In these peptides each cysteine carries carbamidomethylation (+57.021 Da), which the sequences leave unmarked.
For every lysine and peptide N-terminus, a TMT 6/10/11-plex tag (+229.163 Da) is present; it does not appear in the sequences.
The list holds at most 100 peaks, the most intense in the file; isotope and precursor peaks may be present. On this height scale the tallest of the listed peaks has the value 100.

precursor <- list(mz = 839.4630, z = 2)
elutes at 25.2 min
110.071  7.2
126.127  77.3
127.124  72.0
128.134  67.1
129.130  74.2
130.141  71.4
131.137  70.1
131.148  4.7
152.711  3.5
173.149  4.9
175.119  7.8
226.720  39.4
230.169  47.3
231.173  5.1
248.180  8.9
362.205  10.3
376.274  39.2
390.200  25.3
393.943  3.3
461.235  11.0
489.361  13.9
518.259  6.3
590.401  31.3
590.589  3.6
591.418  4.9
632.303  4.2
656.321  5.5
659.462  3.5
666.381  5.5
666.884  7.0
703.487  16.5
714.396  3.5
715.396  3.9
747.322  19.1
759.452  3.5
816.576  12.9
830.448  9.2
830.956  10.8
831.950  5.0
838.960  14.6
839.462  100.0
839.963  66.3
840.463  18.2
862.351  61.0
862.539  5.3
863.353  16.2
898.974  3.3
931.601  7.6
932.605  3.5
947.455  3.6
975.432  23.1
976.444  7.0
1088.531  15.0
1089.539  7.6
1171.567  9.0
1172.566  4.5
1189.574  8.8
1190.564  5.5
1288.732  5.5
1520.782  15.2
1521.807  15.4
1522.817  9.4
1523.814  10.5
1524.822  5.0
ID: CAGNDDIITIK (0.99)
Modified residues: only the fixed ones
Precursor mass error: -3.5 ppm
Intensity explained: 84%
Bond coverage: 10 of 10
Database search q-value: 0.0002
Order taken from the database: none
Ions assigned: 126.127 is reporter | 127.124 is reporter | 128.134 is reporter | 129.130 is reporter | 130.141 is reporter | 131.137 is reporter | 131.148 is reporter | 230.169 is whole tag | 231.173 is whole tag isotope | 362.205 is a1 | 376.274 is y1 | 390.200 is b1 | 461.235 is b2 | 489.361 is y2 | 518.259 is b3 | 590.401 is y3 | 632.303 is b4 | 703.487 is y4 | 747.322 is b5 | 816.576 is y5 | 830.448 is p-H2O(2+) | 830.956 is p-NH3(2+) | 839.462 is p(2+) | 839.963 is p(2+) isotope | 840.463 is p(2+) 2nd isotope | 862.351 is b6 | 863.353 is b6 isotope | 931.601 is y6 | 932.605 is y6 isotope | 947.455 is a7 | 975.432 is b7 | 976.444 is b7 isotope | 1088.531 is b8 | 1089.539 is b8 isotope | 1171.567 is b9-H2O | 1172.566 is b9-H2O isotope | 1189.574 is b9 | 1190.564 is b9 isotope | 1288.732 is y10

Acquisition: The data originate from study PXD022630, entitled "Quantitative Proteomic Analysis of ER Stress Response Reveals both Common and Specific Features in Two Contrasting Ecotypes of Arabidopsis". Species sampled: Arabidopsis thaliana. Conditions of this sample: material: whole seedlings. Digestion of the proteins employed trypsin. Instrument used: Q Exactive. Fragmentation used: HCD.